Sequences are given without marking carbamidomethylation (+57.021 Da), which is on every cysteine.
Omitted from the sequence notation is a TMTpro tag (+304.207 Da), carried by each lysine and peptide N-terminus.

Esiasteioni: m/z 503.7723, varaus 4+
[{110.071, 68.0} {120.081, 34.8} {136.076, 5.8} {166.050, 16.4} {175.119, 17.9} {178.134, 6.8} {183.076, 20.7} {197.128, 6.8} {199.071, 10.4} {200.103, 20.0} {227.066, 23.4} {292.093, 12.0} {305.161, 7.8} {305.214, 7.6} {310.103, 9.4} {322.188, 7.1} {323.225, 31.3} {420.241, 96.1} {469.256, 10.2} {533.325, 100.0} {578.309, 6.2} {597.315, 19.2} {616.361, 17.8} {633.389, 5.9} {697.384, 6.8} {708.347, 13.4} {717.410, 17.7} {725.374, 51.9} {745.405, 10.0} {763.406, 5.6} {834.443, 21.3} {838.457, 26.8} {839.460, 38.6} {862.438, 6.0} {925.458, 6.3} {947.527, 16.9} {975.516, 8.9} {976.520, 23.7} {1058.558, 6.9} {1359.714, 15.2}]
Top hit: AQLADSFHLQQFFR
Posterior probability: 0.99
Mods: only the fixed ones
Calculated monoisotopic mass: 2011.0600 Da
Error: +0.0 ppm
Backbone bonds with an ion: 7 of 13
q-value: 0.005
Order taken from the database: A1-F7
Peak annotations:
175.119  y1
322.188  y2
469.256  y3
597.315  y4
725.374  y5
838.457  y6
975.516  y7
305.161  y2-NH3
708.347  y5-NH3
763.406  b11-H2O²⁺
110.071  imm. H
120.081  imm. F
305.214  whole tag

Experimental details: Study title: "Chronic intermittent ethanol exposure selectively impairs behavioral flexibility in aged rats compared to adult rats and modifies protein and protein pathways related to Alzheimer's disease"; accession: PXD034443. Source organism: Rattus norvegicus. Sample conditions: material: hippocampus; time: young adult (8 weeks old at start); tmt mix: ethanol gavage and water gavage rats; fraction: 15. Cleaved with trypsin. Acquired on Q Exactive HF.